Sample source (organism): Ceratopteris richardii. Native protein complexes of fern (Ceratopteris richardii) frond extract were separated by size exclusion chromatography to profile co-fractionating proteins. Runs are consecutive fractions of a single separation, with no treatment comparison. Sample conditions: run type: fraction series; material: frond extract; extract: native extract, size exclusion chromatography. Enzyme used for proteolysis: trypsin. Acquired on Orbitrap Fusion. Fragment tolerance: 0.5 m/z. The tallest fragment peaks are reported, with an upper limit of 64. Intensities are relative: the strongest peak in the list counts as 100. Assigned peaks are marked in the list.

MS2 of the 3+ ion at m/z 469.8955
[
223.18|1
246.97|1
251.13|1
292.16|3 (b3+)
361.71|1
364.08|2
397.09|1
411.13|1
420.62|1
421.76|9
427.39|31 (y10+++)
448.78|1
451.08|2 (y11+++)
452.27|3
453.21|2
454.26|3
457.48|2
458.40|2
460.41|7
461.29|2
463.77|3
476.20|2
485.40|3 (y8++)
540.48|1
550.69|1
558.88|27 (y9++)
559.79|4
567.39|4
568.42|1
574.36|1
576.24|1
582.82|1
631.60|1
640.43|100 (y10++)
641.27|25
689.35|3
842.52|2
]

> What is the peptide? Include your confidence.
GAYFELTNMHPK (prob. 99%)